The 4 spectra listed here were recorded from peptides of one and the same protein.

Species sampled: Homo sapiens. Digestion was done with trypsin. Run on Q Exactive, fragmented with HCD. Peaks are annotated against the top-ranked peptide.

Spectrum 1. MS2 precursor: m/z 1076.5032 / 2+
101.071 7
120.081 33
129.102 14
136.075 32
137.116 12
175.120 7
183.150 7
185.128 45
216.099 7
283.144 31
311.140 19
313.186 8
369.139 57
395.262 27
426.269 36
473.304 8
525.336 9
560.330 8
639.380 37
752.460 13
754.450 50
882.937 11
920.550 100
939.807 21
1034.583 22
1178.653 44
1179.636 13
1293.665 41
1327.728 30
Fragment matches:
185.128,y1+
313.186,y2+
426.269,y3+
525.336,y4+
639.380,y5+
752.460,y6+
920.550,y8+
1034.583,y9+
1178.653,y11+
1293.665,y12+
311.140,b2+
283.144,a2+
101.071,Q immonium
120.081,F immonium
136.075,Y immonium
Best hit: YFSSENMDGSNPALNVLQR(+10), confident, 99%

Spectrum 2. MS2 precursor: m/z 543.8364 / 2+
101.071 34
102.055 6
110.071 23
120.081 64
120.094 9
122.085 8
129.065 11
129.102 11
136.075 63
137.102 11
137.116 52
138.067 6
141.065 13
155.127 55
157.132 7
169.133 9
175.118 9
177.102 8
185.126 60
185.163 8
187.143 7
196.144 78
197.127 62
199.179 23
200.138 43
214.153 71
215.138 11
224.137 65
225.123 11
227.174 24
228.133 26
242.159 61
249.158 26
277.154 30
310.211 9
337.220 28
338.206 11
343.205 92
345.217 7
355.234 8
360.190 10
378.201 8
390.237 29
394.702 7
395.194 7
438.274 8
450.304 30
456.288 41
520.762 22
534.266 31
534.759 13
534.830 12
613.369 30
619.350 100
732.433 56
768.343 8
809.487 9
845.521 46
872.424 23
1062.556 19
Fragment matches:
155.127,y1+
242.159,y2+
343.205,y3+
456.288,y4+
619.350,y5+
732.433,y6+
355.234,b3+
845.521,b7+
137.116,y1-H2O+
438.274,y4-H2O+
224.137,b2-H2O+
225.123,b2-NH3+
337.220,b3-H2O+
338.206,b3-NH3+
450.304,b4-H2O+
613.369,b5-H2O+
101.071,a1+
214.153,a2+
534.830,parent-H2O++
187.143,int(LT-CO)
197.127,int(LT-H2O)
199.179,int(LL-CO)
215.138,int(LT)
227.174,int(LL)
249.158,int(LY-CO)
277.154,int(LY)
360.190,int(YLT-H2O)
378.201,int(YLT)
390.237,int(LLY)
136.075,Y immonium
Best hit: QLLLYLTSK(+8), confident, 99%

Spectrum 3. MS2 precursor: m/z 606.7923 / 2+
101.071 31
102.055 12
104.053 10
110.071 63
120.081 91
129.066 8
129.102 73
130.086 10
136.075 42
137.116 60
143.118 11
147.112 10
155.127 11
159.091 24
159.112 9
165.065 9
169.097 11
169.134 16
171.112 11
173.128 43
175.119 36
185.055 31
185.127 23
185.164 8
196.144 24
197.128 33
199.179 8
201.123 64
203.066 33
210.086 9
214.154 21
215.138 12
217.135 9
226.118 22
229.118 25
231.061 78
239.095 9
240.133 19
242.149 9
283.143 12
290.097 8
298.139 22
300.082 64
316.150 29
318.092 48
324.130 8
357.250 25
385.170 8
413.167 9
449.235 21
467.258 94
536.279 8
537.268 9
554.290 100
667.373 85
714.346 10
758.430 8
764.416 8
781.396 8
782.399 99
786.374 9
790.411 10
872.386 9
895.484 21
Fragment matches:
185.127,y1+
242.149,y2+
467.258,y4+
554.290,y5+
667.373,y6+
782.399,y7+
895.484,y8+
231.061,b2+
318.092,b3+
536.279,y5-H2O+
537.268,y5-NH3+
300.082,b3-H2O+
413.167,b4-H2O+
203.066,a2+
290.097,a3+
298.139,int(DSL-H2O)
316.150,int(DSL)
101.071,Q immonium
Best hit: DDSLDLSPQGR(+10), confident, 99%

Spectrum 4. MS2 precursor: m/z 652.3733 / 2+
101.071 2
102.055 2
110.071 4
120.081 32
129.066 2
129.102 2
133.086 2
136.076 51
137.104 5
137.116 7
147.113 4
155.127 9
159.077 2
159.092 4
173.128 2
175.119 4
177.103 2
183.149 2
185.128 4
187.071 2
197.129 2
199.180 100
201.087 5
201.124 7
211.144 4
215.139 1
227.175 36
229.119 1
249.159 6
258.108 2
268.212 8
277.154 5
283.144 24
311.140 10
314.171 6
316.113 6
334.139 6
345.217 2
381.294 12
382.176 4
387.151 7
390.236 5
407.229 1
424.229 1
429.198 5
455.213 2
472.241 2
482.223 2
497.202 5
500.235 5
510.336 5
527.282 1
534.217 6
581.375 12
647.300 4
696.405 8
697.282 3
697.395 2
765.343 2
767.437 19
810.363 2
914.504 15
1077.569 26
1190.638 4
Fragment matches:
155.127,y1+
268.212,y2+
381.294,y3+
510.336,y4+
581.375,y5+
696.405,y6+
767.437,y7+
914.504,y8+
1077.569,y9+
227.175,b2+
390.236,b3+
137.116,y1-H2O+
199.180,a2+
159.077,int(AD-CO)
187.071,int(AD)
201.087,int(AE)
249.159,int(IY-CO)
258.108,int(ADA)
277.154,int(IY)
283.144,int(YF-CO)
311.140,int(YF)
314.171,int(AEL)
316.113,int(DAE)
334.139,int(FAD)
382.176,int(YFA)
387.151,int(ADAE)
429.198,int(DAEL)
497.202,int(YFAD)
102.055,E immonium
120.081,F immonium
136.076,Y immonium
Best hit: IIYFADAELLK(+8), confident, 99%

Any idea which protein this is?
E3 ubiquitin-protein ligase TRIP12 (TRIP12, Q14669).